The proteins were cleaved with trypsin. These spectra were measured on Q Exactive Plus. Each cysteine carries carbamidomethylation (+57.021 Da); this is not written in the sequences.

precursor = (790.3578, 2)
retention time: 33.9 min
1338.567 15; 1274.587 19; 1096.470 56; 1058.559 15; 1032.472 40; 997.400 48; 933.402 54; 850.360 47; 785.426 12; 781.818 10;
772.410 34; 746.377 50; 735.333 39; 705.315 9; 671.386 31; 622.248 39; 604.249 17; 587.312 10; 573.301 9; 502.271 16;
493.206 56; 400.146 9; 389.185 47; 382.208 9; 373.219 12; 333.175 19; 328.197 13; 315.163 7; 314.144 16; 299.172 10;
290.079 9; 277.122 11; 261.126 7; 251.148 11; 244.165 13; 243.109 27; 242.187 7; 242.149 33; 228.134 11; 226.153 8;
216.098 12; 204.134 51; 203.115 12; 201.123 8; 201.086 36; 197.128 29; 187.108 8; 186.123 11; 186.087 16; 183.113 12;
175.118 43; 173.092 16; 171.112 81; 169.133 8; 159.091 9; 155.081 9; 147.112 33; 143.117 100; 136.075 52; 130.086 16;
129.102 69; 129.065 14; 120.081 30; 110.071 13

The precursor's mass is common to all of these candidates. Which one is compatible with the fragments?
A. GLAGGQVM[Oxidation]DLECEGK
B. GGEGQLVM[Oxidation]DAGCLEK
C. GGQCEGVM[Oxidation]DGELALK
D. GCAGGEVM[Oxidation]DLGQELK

Final answer: A, GLAGGQVM[Oxidation]DLECEGK. For the b and y ions, the match counts are 14 for A, 1 for B, 2 for C and 1 for D.

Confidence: 99%
Interpreted peaks: y1 at 147.112, y2 at 204.134, y3 at 333.175, y4 at 493.206, y5 at 622.248, y6 at 735.333, y7 at 850.360, y8 at 997.400, y9 at 1096.470, y12 at 1338.567, y13²⁺ at 705.315, b2 at 171.112, b3 at 242.149, b4 at 299.172, y1-H2O at 129.102, y1-NH3 at 130.086, y2-H2O at 186.123, y2-NH3 at 187.108, y3-H2O at 315.163, y5-H2O at 604.249, y8-CH4SO at 933.402, y9-CH4SO at 1032.472, a2 at 143.117, internal AG at 129.065, internal GQ at 186.087, internal QV at 228.134, internal GGQ at 243.109, internal EC at 290.079, internal AGGQ at 314.144